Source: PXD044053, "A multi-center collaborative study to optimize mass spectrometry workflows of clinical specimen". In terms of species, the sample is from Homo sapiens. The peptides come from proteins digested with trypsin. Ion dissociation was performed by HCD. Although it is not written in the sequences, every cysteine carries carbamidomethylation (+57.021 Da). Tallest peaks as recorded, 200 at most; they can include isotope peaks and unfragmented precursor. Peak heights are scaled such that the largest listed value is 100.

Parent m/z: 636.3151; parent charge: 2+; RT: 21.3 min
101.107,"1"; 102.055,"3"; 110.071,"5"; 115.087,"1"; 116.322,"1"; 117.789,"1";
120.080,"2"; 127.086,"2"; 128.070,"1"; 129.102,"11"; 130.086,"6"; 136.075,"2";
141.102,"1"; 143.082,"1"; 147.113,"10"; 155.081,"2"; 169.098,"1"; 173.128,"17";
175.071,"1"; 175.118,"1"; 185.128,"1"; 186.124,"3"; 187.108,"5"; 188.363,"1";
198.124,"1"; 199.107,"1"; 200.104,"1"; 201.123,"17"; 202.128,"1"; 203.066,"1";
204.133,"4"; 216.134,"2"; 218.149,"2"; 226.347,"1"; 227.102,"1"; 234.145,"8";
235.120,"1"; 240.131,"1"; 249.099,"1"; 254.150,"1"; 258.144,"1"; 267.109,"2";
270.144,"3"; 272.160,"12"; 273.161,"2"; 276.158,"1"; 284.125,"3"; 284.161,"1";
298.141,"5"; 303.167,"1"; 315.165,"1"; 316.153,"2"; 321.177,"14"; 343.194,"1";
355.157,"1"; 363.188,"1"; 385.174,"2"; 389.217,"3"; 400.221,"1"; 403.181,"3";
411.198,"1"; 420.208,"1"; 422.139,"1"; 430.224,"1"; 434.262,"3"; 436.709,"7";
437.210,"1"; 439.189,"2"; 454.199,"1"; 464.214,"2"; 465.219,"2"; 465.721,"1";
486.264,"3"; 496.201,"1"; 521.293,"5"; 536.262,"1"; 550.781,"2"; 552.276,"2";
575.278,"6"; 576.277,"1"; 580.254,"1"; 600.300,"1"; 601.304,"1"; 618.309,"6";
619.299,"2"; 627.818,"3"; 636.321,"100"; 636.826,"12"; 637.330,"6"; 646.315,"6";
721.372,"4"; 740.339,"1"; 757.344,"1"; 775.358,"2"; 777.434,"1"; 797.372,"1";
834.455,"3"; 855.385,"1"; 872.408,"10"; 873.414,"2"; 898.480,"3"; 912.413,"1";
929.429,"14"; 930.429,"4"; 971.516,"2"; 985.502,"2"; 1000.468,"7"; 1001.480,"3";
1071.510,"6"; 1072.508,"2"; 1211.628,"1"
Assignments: 147.113 y1 +K, 389.217 y3 +NQ, 575.278 y5 +GE, 646.315 y6 +A, 775.358 y7 +E, 872.408 y8 +P, 436.709 y8++, 929.429 y9 +G, 465.219 y9++, 1000.468 y10 +A, 1071.510 y11 +A, 536.262 y11++, 201.123 b2 +SL, 272.160 b3 +A, 343.194 b4 +A, 400.221 b5 +G, 129.102 y1-H2O, 130.086 y1-NH3, 258.144 y2-NH3, 757.344 y7-H2O, 855.385 y8-NH3, 912.413 y9-NH3, 254.150 b3-H2O, 173.128 a2, 115.087 internal AA-CO, 127.086 internal GP-CO, 143.082 internal AA, 155.081 internal GP, 185.128 internal LA, 199.107 internal PE-CO, 200.104 internal AAG, 227.102 internal PE, 284.125 internal GPE, 298.141 internal PEA, 101.107 Imm-K, 102.055 Imm-E, 202.128 b2 isotope, 273.161 b3 isotope, 437.210 y8++ isotope, 465.721 y9++ isotope, 576.277 y5 isotope, 873.414 y8 isotope, 930.429 y9 isotope, 1001.480 y10 isotope, 1072.508 y11 isotope
Proposed peptides: {"SLAAGPEAGENQK": 0.99}
Mass error: +0.2 ppm; Intensity explained: 42%; Bonds covered: 9 of 12; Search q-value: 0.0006; Protein: C-X-C motif chemokine 16 (CXCL16, Q9H2A7); Species: Homo sapiens; Observed mass: 1270.616 Da; Termini: one end was not made by the enzyme; Order taken from the database: S1-L2, G9-E10, N11-Q12